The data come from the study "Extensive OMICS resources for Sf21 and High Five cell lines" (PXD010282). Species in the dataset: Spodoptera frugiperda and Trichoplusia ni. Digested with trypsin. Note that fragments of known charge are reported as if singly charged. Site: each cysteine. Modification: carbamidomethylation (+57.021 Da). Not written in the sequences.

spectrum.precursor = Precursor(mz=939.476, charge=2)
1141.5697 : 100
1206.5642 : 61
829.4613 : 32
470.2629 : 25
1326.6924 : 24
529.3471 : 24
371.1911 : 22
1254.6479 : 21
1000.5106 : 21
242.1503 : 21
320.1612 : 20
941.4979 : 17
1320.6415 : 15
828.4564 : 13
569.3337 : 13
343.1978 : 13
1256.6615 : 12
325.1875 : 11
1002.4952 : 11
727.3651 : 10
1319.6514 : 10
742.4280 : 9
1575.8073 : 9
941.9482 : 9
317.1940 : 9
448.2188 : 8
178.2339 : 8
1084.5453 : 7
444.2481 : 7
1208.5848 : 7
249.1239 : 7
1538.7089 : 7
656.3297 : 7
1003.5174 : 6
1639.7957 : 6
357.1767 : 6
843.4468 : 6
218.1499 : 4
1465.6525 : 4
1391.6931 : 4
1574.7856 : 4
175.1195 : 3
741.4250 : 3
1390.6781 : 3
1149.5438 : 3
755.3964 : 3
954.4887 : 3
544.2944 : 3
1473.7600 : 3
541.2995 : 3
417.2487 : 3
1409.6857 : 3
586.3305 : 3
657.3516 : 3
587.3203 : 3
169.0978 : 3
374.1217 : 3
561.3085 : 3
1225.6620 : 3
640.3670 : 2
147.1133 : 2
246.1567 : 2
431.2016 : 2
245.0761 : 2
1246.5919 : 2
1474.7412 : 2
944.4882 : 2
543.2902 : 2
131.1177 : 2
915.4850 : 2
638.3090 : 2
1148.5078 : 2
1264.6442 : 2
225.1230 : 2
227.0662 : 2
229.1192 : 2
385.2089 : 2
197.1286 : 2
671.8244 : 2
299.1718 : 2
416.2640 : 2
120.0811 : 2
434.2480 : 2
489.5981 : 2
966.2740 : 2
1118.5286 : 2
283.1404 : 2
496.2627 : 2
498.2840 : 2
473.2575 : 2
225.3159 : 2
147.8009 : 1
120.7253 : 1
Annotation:
- 175.1195: y1 +R
- 246.1567: y2 +A
- 317.1940: y3 +A
- 416.2640: y4 +V
- 529.3471: y5 +L
- 741.4250: y7 +PD
- 828.4564: y8 +S
- 1000.5106: y10 +GD
- 242.1503: b2 +IQ
- 343.1978: b3 +T
- 561.3085: b5 +FA
- 225.1230: b2-17
- 325.1875: b3-18
- 543.2902: b5-18
- 120.0811: immonium F
Best hit: IQTFAIGM[+15.9949]GDSPDLVAAR (confidence 99%)
Molecular formula: C81H132N22O27S
Cleavages seen: 11 of 17
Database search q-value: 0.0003
Protein: Asparagine synthetase [glutamine-hydrolyzing] (LOC113495260, A0A7E5VN03)
Measured neutral mass: 1876.937 Da